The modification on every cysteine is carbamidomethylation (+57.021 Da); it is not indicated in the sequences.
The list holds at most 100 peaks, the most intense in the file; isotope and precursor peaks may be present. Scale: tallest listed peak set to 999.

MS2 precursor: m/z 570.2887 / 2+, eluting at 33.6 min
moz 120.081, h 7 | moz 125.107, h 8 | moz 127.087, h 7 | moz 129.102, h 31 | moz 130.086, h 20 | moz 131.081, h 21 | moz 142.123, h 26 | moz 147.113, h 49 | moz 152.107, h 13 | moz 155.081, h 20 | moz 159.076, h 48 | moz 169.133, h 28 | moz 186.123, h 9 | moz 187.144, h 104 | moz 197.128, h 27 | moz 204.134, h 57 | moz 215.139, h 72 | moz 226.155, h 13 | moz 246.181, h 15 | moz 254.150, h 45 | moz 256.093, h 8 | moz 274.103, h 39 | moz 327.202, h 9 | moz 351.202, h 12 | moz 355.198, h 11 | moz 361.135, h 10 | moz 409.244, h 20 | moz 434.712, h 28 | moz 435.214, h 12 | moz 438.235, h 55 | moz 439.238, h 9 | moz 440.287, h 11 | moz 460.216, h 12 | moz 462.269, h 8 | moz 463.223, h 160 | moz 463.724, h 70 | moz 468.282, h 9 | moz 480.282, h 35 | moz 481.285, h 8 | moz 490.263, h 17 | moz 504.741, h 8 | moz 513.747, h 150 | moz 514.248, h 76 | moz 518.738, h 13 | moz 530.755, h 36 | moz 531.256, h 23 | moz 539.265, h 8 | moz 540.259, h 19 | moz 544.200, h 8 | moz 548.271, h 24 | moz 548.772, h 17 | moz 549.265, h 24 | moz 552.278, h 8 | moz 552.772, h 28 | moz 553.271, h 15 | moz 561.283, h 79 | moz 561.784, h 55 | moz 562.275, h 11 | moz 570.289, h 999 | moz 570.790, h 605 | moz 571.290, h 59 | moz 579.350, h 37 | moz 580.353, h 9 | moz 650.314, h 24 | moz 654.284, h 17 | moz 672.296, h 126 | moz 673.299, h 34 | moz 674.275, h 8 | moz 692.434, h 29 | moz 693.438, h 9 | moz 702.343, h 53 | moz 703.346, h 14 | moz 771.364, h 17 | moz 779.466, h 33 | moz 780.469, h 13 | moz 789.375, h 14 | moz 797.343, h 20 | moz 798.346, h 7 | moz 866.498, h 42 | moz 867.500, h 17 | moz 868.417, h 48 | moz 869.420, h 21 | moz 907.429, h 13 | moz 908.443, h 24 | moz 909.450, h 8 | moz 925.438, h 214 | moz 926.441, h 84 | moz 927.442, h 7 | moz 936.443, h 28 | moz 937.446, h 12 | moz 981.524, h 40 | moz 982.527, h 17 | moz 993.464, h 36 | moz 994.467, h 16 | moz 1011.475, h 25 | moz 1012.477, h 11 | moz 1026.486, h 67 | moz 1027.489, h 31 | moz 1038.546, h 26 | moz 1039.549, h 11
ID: LTGPVPDSFGK with a sodium ion in place of a proton (+21.982 Da); the site is not settled
Confidence in the match: fairly high, 90%
Next best: -
Explained peaks: 120.08: immonium F | 127.09: int GP-CO | 129.10: y1-H2O | 130.09: y1-NH3 | 131.08: int TG-CO | 147.11: y1 | 155.08: int GP | 159.08: int TG | 186.12: y2-H2O | 187.14: a2 | 197.13: b2-H2O | 204.13: y2 | 215.14: b2 | 254.15: b3-H2O | 351.20: y3 | 355.20: int TGPV | 434.71: y8^2 | 435.21: y8^2+i | 438.24: y4 | 439.24: y4+i | 440.29: a5 | 463.22: y9^2 | 463.72: y9^2+i | 468.28: b5 | 504.74: y10-H2O^2 | 513.75: y10^2 | 514.25: y10^2+i | 561.28: precursor-H2O^2 | 561.78: precursor-H2O^2+i | 570.29: precursor^2 | 570.79: precursor^2+i | 571.29: precursor^2+2i | 654.28: y6-H2O | 672.30: y6 | 673.30: y6+i | 702.34: b7 | 703.35: b7+i | 771.36: y7 | 789.38: b8 | 868.42: y8 | 869.42: y8+i | 907.43: y9-H2O | 908.44: a9 | 909.45: a9+i | 925.44: y9 | 926.44: y9+i | 927.44: y9+2i | 936.44: b9 | 937.45: b9+i | 993.46: b10 | 994.47: b10+i | 1026.49: y10 | 1027.49: y10+i

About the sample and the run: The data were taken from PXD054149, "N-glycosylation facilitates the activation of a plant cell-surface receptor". Sample source (organism): Arabidopsis thaliana. Experimental condition: material: seedlings, MIK2-HA gel band; genotype: 35S::MIK2-HA overexpression; time: 2 weeks; medium: 1/2 MS plates; extract: anti-HA immunoprecipitation, in-gel trypsin digest. Proteolytic enzyme: trypsin. Tandem mass spectra were obtained on Orbitrap Fusion Lumos by means of HCD fragmentation.